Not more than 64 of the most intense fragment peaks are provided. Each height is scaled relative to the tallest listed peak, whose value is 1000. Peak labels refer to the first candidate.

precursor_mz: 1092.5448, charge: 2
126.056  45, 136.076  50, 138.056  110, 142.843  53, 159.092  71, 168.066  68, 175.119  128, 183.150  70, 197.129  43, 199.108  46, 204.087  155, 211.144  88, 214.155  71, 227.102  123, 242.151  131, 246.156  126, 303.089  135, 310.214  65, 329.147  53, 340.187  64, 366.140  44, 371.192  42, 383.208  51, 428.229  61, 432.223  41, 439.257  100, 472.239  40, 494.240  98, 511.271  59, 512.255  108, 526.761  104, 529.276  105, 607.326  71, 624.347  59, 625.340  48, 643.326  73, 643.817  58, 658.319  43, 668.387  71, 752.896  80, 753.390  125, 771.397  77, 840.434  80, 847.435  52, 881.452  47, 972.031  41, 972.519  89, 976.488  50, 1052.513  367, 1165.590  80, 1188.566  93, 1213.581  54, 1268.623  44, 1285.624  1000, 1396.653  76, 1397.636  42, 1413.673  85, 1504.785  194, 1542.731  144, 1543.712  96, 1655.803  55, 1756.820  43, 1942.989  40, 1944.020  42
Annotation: 159.092 (imm W); 175.119 (y1); 214.155 (a2); 242.151 (b2); 371.192 (int LEQ); 428.229 (b3); 472.239 (int TLEQ); 511.271 (b4-H2O); 512.255 (b4-NH3); 529.276 (b4); 624.347 (b5-H2O); 625.340 (b5-NH3); 643.326 (y13++); 753.390 (b6-H2O); 771.397 (b6); 847.435 (y9); 881.452 (b7-H2O); 976.488 (y10); 1188.566 (y12); 1285.624 (y13); 1396.653 (y14-NH3); 1413.673 (y14); 1542.731 (y15); 1655.803 (y16); 1756.820 (y17)
Peptide: QIWTLEQPPDEAGSAAVCLR
Estimated confidence: very strong, 99%
Runners-up: nothing close
PTMs: none; Calculated mass: 2183.0681 Da; Intensity explained: 47%; Bonds covered: 10 of 19; Organism: Homo sapiens; Neutral mass: 2183.075 Da; Order not shown by the fragments: Q1-I2, P9-D10, A12-L19

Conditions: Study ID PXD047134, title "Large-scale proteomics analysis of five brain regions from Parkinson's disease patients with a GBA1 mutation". Sample origin: Homo sapiens. Conditions of this sample: material: brain tissue; clinical group: idiopathic Parkinson's disease. Digestion of the proteins employed trypsin. Run on Q Exactive HF, fragmented with HCD.